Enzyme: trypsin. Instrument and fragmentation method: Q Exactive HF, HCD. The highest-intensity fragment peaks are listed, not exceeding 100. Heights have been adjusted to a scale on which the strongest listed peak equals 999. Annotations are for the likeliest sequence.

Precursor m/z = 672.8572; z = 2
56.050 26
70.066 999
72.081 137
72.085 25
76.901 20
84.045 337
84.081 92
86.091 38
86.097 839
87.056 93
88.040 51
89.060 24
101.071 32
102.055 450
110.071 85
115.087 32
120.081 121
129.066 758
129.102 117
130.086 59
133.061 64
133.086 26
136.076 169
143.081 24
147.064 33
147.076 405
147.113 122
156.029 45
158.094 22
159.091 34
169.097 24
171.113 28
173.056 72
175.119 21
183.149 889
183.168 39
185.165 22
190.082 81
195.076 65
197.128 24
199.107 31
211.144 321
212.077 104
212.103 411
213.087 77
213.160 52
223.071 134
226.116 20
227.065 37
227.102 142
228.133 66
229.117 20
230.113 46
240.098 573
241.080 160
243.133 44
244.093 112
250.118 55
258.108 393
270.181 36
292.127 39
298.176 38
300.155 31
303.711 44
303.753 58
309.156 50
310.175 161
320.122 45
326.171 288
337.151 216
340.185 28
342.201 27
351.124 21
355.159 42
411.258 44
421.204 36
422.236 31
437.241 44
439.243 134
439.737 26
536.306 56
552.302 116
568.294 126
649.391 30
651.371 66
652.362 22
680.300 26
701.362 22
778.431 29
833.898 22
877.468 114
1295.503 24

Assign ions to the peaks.
imm. P 70.066
imm. V 72.081
imm. E-H2O 84.045
imm. K-NH3 84.081
imm. L/I 86.097
imm. Q 101.071
a1 102.055
y1-H2O 129.102
y1-NH3 130.086
imm. Y 136.076
y1 147.113
internal-PL-CO 183.149
internal-VL-CO 185.165
internal-PE-CO 199.107
internal-PL 211.144
internal-VL 213.160
internal-QP 226.116
internal-PE 227.102
internal-EV 229.117
a2 230.113
b2-H2O 240.098
b2-NH3 241.080
internal-LE 243.133
b2 258.108
y2 310.175
internal-PEV 326.171
b3-H2O 337.151
internal-LPE 340.185
internal-EVL 342.201
b3 355.159
y3-H2O 421.204
internal-PLPE 437.241
internal-PLPEV 536.306
y4 552.302
internal-PEVLE 568.294
internal-PLPEVL 649.391
y5 651.371
y7 877.468

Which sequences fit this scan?
EQPLPEVLEYK, secure, 99%

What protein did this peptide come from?
Translation initiation factor IF-2 (infB, A0ABM9MM95), residues 233 to 243.

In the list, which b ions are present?
b2 and b3.